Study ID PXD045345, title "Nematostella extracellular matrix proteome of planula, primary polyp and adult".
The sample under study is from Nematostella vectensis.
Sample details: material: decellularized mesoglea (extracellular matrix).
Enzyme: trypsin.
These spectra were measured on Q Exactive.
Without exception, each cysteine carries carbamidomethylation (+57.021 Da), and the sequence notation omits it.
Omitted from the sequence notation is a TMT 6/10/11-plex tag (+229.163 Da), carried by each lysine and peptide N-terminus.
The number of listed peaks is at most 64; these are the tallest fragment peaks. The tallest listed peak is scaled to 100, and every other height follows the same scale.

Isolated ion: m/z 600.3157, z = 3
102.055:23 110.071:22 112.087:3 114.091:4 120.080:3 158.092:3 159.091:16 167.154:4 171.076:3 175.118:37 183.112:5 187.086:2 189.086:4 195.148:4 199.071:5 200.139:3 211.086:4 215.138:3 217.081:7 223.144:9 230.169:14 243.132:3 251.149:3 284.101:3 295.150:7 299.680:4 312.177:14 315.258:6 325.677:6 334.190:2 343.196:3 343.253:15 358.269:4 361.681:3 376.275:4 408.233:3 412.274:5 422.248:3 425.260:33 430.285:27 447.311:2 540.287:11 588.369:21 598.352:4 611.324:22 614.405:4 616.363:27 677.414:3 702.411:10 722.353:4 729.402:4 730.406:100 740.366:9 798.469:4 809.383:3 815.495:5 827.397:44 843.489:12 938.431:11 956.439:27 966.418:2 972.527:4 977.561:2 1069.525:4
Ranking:
- ISWNIESEADIHR, probability 0.99
Formula: C76[13C]4H124N21[15N]O25 | Theoretical neutral mass: 1797.9213 Da | Error: +2.2 ppm | Intensity explained: 86% | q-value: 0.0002 | Species: Nematostella vectensis
Peak annotations: E immonium 102.055, H immonium 110.071, R-NH3 immonium 112.087, y1-NH3 158.092, W immonium 159.091, y1 175.118, ES-CO internal 189.086, ES-H2O internal 199.071, IE-CO internal 215.138, ES internal 217.081, whole tag 230.169, IE internal 243.132, IH internal 251.149, y2-NH3 295.150, y2 312.177, a1 315.258, b1 343.253, y6-H2O++ 361.681, y3-NH3 408.233, b2-H2O 412.274, y3 425.260, b2 430.285, y4 540.287, a3 588.369, b3-H2O 598.352, y5 611.324, b3 616.363, a4 702.411, y6-H2O 722.353, b4 730.406, y6 740.366, y7-H2O 809.383, a5 815.495, y7 827.397, b5 843.489, y8-H2O 938.431, y8 956.439, b6 972.527, y9 1069.525